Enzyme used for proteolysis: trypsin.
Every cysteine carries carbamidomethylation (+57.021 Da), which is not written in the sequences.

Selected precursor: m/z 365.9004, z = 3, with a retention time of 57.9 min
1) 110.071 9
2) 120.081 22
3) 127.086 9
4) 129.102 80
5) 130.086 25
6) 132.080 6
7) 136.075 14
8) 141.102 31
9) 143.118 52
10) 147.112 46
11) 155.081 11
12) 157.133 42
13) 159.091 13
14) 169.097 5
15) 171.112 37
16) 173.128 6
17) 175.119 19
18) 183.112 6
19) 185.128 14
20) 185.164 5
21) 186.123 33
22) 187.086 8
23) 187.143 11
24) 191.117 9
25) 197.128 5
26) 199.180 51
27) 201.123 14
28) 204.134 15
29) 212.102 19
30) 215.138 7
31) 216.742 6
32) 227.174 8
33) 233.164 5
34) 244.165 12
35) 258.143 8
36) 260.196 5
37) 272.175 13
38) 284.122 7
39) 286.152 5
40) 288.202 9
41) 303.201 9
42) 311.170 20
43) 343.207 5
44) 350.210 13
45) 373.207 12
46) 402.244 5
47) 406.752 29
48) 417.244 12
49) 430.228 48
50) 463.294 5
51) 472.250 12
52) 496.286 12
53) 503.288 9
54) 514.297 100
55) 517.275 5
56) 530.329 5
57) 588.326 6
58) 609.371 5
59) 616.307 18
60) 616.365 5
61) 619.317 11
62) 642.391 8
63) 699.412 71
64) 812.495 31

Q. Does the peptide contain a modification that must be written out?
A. None.

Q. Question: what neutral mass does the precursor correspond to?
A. It comes to 1094.679 Da, via (m/z − 1.00728) × 3.

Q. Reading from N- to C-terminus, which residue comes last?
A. Lysine [K].

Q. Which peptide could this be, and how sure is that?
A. VAIIGKPNVGK
Assignment confidence: secure, 99%

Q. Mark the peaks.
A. y5 514.297, y1-H2O 129.102, y7 699.412, a2 143.118, y1 147.112, b2 171.112, y2-H2O 186.123, y8 812.495, y8++ 406.752, y1-NH3 130.086, int(PNV) 311.170, y2 204.134, y7++ 350.210, y4 417.244, y3 303.201, y6 642.391, y9++ 463.294

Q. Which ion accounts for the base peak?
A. m/z 514.297: y5, the last 5 residues (PNVGK), charge 1+.

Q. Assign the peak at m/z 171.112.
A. You are looking at b2 at m/z 171.112, which corresponds to the first 2 residues (VA), charge 1+.

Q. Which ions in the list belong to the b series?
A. b2.